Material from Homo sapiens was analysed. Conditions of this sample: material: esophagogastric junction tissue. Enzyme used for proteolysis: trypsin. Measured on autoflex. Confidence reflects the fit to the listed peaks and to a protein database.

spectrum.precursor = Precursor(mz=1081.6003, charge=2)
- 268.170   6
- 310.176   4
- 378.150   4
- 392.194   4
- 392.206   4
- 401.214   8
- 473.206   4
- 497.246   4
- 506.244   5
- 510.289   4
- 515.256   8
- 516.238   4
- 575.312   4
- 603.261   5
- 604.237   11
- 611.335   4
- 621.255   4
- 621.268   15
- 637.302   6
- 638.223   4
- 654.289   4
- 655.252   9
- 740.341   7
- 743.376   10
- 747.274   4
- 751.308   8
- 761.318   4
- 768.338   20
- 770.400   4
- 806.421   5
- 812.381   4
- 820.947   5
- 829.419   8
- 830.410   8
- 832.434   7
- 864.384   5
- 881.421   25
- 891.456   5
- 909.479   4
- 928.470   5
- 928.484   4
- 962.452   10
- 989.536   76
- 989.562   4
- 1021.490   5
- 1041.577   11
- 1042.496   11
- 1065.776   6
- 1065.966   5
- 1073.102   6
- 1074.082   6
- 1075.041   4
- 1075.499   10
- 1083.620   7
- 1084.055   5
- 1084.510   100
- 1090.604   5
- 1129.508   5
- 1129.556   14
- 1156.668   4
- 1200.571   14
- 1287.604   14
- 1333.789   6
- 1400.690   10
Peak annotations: 989.536 (y20++) | 1041.577 (y9) | 829.419 (y7) | 401.214 (y3) | 515.256 (y4) | 1333.789 (b15) | 1073.102 (prec-NH3++) | 891.456 (b11-H2O) | 909.479 (b11) | 928.484 (y8) | 812.381 (y7-NH3) | 497.246 (y4-H2O)
Leading candidate: AIPGLAGAGNSVLLVSNLNPER (medium, 80%)
Neutral mass: 2161.186 Da